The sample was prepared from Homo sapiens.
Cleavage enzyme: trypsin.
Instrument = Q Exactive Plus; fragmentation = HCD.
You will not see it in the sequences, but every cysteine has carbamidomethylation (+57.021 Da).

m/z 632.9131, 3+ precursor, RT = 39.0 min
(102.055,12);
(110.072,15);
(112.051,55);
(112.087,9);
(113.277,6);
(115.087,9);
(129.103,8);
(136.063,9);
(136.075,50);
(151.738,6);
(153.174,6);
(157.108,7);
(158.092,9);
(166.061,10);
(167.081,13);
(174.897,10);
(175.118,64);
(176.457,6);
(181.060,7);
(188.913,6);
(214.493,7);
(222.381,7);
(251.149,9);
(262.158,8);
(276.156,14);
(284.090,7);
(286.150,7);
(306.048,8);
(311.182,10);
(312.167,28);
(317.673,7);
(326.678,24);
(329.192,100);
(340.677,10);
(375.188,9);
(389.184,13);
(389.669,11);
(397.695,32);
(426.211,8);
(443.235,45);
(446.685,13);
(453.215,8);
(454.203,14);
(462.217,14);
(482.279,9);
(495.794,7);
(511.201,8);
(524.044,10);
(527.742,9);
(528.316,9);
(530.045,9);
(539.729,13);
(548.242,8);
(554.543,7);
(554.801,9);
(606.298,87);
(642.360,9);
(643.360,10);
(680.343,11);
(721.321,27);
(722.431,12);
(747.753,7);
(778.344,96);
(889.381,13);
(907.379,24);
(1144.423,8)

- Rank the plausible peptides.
  RKAS(ph)GS(ph)ENEGDYNPGR (confidence 0.99)

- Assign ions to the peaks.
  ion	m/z
y(3)+	329.192
y(7)+	778.344
y(5)+	606.298
y(1)+	175.118
imm(Y)	136.075
y(4)+	443.235
y(3)-NH3+	312.167
y(6)+	721.321
y(8)+	907.379
b(8)-H3PO4++	446.685
y(8)-H2O+	889.381
imm(E)	102.055
y(3)-H2O+	311.182
b(5)-H3PO4+	482.279
imm(R-NH3)	112.087
y(1)-NH3+	158.092
y(4)-NH3+	426.211
b(9)-H3PO4++	511.201
y(1)-H2O+	157.108